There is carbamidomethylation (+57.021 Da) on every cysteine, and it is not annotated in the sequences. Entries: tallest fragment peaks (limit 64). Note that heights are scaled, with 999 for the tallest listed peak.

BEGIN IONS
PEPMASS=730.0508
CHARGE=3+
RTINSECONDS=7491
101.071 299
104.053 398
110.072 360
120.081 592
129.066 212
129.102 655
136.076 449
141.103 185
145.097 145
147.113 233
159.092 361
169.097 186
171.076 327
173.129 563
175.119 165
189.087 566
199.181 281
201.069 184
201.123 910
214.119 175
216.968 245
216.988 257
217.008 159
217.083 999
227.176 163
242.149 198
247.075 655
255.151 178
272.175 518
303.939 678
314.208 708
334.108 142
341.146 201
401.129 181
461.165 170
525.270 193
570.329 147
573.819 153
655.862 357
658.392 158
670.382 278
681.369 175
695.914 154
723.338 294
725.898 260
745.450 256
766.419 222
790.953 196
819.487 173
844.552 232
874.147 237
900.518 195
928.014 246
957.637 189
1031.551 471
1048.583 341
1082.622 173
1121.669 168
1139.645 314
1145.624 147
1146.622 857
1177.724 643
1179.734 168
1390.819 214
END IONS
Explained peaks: 147.113 y1 +K, 1082.622 y10, 1139.645 y11 +G, 570.329 y11++, 670.382 y13++ +SL, 790.953 y15++ +LQ, 247.075 b2 +MD, 461.165 b4 +VD, 129.102 y1-H2O, 201.123 y2-NH3, 314.208 y3-NH3, 725.898 y14-NH3++, 101.071 immonium Q, 104.053 immonium M, 110.072 immonium H, 120.081 immonium F
Sequence: MDVDFLQSLGETAIHLSLAK, probability 0.90
Modifications: none
Elemental formula: C97H158N24O31S
Calculated monoisotopic mass: 2187.1246 Da
Matched intensity: 31%
Bond coverage: 7 of 19
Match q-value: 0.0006
Protein match: Collagen alpha-4(VI) chain (Col6a4, A2AX52)
Position in protein: 1298-1317
Measured neutral mass: 2187.131 Da
Order not shown by the fragments: M1-D2, V3-D4, L6-Q7, S8-L9, E11-A19

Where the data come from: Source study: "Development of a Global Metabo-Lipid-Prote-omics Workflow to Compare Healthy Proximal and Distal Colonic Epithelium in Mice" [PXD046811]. The sample was sourced from Mus musculus. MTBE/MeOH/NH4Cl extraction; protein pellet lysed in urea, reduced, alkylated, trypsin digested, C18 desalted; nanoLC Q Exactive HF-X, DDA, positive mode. Sample conditions: genotype: wild type; health: healthy. Proteolysis: trypsin. Recorded with HCD fragmentation (instrument: Q Exactive HF-X).